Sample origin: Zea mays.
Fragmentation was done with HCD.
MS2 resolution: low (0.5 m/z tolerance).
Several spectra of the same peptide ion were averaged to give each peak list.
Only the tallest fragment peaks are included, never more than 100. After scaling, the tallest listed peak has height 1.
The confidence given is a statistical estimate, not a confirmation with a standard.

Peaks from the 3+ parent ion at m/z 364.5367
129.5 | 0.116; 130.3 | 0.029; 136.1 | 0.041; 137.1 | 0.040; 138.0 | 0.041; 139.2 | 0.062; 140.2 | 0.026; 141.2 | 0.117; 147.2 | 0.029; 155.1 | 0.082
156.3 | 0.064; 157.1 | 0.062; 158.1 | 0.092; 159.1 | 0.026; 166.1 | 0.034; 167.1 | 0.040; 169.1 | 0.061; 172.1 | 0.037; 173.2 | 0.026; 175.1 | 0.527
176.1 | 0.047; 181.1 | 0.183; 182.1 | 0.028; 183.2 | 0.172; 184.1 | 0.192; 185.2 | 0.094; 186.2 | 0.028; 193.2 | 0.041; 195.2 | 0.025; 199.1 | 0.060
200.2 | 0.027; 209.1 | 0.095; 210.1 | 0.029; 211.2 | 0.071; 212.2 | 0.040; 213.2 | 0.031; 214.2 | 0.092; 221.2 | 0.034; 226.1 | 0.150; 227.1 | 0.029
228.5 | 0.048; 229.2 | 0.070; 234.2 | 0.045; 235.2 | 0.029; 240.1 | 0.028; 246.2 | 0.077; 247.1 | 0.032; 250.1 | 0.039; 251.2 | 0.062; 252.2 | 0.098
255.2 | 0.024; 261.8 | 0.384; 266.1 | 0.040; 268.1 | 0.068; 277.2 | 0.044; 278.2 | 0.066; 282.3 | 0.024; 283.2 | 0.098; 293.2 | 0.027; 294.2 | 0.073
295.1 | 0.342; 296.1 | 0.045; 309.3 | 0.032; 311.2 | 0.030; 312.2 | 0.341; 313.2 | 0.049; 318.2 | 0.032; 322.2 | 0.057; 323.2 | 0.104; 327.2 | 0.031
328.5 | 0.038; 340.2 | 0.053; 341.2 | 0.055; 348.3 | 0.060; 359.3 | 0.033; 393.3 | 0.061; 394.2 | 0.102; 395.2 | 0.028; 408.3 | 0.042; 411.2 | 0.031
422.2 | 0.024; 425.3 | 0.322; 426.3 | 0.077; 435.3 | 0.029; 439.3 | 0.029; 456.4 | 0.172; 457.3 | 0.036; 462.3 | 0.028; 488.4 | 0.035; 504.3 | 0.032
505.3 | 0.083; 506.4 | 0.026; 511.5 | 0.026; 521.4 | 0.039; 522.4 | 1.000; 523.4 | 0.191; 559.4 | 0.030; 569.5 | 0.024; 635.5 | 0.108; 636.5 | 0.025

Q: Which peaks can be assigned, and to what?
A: y1 +R = 175.1 | y2 +H = 312.2 | y3 +L = 425.3 | y4 +P = 522.4 | y4²⁺ = 261.8 | y5 +L = 635.5 | y1-NH3 = 158.1 | y4-NH3 = 505.3 | b2-H2O = 226.1 | b3-H2O = 283.2 | y3 iso1 = 426.3 | y4-NH3 iso1 = 506.4 | y4 iso1 = 523.4 | y5 iso1 = 636.5

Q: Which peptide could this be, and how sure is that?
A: ENGGVLPLHR (firm)

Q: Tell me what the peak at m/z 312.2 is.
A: For m/z 312.2, the assignment is y2: the last 2 residues (HR), charge 1+.